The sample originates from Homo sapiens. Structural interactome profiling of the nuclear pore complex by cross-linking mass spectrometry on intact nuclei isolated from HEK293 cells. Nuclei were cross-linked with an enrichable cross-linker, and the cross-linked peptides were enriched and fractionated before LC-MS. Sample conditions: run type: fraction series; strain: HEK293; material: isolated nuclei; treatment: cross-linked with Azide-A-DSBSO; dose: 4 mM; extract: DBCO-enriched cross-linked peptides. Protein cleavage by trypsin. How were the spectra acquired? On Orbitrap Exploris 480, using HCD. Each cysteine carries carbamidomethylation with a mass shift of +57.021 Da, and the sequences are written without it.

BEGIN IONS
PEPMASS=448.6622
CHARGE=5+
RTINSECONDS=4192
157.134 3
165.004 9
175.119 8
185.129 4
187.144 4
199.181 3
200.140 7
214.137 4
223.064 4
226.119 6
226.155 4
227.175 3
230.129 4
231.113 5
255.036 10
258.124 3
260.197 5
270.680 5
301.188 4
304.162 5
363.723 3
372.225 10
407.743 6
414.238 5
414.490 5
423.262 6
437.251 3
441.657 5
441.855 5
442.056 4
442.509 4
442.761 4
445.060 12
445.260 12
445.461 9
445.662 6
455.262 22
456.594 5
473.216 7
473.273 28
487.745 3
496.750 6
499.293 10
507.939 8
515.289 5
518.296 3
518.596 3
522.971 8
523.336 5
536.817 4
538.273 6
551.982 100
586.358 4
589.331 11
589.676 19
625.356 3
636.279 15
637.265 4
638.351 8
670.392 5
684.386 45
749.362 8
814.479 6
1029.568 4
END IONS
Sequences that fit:
  KATATISAKPQITNPKAEITR - 0.99
Modifications: none
Formula: C97H171N29O31
Theoretical neutral mass: 2238.2696 Da
Precursor error: +2.2 ppm
Matched intensity: 64%
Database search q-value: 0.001
Species: Homo sapiens
Observed mass: 2238.275 Da
Order taken from the database: K1-A2, P10-I12, T13-N14, P15-K16, E18-T20
Annotation:
- y1, 175.119
- y4, 518.296
- y5, 589.331
- y7, 814.479
- y7++, 407.743
- y9, 1029.568
- y9++, 515.289
- y12++, 684.386
- y12+++, 456.594
- y13+++, 499.293
- y14+++, 522.971
- y15+++, 551.982
- y16+++, 589.676
- b2, 200.140
- b3, 301.188
- b4, 372.225
- b5, 473.273
- b6, 586.358
- b5-H2O, 455.262
- prec-H2O^5, 445.060
- prec-NH3^5, 445.260
- int(PQ), 226.119
- int(KP), 226.155
- prec-NH3^5 M+1, 445.461
- prec-NH3^5 M+2, 445.662